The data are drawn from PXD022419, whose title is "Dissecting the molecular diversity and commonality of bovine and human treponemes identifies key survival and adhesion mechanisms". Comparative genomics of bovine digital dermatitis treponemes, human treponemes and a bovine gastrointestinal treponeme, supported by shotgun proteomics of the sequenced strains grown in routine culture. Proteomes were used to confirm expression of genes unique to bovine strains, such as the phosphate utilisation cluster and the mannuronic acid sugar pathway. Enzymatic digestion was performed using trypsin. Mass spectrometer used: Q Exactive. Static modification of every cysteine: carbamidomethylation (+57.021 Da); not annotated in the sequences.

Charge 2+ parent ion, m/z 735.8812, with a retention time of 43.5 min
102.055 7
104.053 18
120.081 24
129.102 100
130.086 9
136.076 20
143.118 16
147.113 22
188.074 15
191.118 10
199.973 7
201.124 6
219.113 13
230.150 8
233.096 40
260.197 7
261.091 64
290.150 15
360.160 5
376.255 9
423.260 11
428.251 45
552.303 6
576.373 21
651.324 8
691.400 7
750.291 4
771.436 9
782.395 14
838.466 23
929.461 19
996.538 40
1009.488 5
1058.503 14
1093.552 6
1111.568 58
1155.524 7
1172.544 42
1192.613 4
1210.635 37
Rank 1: GIKNEFTEEYLK
Estimated probability: 99%
Modifications: none
Mass error: +5.2 ppm
Intensity explained: 40%
Order taken from the database: G1-K3, T7-E8
Explained peaks:
102.055 7 imm E
104.053 18 n/a
120.081 24 imm F
129.102 100 y1-H2O
130.086 9 y1-NH3
136.076 20 imm Y
143.118 16 a2
147.113 22 y1
188.074 15 n/a
191.118 10 n/a
199.973 7 n/a
201.124 6 n/a
219.113 13 n/a
230.150 8 n/a
233.096 40 n/a
260.197 7 y2
261.091 64 n/a
290.150 15 n/a
360.160 5 n/a
376.255 9 n/a
423.260 11 y3
428.251 45 n/a
552.303 6 y4
576.373 21 n/a
651.324 8 n/a
691.400 7 n/a
750.291 4 n/a
771.436 9 n/a
782.395 14 y6
838.466 23 n/a
929.461 19 y7
996.538 40 n/a
1009.488 5 n/a
1058.503 14 y8
1093.552 6 n/a
1111.568 58 n/a
1155.524 7 y9-NH3
1172.544 42 y9
1192.613 4 n/a
1210.635 37 n/a